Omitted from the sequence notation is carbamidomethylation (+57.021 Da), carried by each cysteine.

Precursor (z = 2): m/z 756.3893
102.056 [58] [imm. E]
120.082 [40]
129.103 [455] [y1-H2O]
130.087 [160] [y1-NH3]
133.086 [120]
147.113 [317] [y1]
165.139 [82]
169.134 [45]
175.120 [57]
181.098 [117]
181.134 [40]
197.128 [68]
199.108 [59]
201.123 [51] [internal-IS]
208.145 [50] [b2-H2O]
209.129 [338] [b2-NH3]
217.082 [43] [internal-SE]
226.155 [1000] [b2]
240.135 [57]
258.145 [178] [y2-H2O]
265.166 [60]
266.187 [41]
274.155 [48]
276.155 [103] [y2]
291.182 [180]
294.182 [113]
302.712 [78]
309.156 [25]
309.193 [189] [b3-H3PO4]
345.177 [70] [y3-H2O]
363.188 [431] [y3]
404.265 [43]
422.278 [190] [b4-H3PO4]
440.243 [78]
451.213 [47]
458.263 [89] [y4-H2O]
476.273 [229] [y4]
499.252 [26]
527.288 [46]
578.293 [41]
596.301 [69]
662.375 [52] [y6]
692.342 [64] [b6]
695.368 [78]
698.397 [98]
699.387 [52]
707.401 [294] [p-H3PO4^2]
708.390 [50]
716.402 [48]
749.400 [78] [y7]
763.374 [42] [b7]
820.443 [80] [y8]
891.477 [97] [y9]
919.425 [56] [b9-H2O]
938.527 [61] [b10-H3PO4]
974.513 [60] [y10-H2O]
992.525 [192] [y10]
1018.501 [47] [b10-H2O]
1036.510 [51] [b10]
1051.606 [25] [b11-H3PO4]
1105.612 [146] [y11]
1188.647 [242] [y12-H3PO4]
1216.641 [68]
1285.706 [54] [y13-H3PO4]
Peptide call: KPT(+79.97)ITAASSVISEK
Probability: 0.99
Close rivals: none
Modifications: phosphorylation on T3; Calculated monoisotopic mass: 1510.7644 Da; Precursor mass error: -0.2 ppm; Protein's organism: Neurospora crassa

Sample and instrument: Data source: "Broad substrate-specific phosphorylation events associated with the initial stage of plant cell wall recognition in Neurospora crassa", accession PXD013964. Organism of origin: Neurospora crassa. Recorded for this sample: strain: FGSC 2489; genotype: wild type; medium: Vogel's salts, pre-grown on 2% sucrose; treatment: glucomannodextrins; dose: 2 mM; time: 2 minute; extract: IMAC phosphopeptide enrichment. The peptides result from digestion with trypsin. Recorded on Q Exactive.